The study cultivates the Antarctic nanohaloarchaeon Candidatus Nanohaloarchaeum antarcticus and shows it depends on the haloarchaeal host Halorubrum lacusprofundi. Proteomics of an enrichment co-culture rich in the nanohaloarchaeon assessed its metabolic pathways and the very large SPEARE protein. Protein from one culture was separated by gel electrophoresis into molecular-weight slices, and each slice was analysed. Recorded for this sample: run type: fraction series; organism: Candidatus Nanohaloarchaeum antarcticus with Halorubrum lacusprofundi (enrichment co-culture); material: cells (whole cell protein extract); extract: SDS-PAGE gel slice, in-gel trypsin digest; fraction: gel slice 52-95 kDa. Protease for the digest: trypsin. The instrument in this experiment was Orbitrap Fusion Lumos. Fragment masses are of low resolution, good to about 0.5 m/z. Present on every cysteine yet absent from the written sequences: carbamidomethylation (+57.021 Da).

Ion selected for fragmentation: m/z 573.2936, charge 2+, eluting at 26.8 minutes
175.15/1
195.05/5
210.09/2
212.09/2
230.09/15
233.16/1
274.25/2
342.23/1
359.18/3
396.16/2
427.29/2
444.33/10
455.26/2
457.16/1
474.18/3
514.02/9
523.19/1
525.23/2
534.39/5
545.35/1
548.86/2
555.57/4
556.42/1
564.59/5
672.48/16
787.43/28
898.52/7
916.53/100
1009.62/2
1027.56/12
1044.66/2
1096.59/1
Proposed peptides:
  TQEDVEGIVR (confident, 99%)
Monoisotopic mass: 1144.5724 Da; Precursor mass error: +0.2 ppm; Backbone bonds with an ion: 6 of 9; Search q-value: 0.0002; Precursor neutral mass: 1144.573 Da; Order not fixed by the main ion series: T1-Q2, V5-E6, G7-I8
Assignments: 175.15 y1; 212.09 b2-H2O; 230.09 b2; 274.25 y2; 359.18 b3; 427.29 y4-NH3; 444.33 y4; 457.16 b4-NH3; 474.18 b4; 514.02 y9-H2O(2+); 672.48 y6; 787.43 y7; 898.52 y8-H2O; 916.53 y8; 1027.56 y9-NH3